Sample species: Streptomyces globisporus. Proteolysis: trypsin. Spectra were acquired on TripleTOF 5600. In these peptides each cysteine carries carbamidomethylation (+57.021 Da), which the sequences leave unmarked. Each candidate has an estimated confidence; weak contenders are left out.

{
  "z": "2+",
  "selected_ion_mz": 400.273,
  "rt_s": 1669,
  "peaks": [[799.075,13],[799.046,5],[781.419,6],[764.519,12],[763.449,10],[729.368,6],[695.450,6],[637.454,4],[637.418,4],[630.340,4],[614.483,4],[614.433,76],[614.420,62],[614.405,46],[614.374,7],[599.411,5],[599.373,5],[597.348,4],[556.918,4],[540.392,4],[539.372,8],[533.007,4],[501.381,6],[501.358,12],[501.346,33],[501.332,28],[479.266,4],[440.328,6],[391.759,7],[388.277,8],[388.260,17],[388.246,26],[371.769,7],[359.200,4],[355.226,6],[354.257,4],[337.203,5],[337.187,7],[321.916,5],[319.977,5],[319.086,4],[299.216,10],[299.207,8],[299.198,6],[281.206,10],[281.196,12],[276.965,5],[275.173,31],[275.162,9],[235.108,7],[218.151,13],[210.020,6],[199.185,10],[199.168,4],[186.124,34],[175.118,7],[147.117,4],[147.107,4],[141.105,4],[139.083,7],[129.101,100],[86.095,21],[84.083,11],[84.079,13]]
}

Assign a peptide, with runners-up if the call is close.
GKLIIGAK
Est. probability: 0.99

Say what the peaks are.
86.095,immonium L/I
186.124,b2
218.151,y2
275.173,y3
281.196,b3-H2O
299.198,y6-NH3++
299.207,b3
371.769,y7++
388.260,y4
391.759,parent-NH3++
501.346,y5
614.420,y6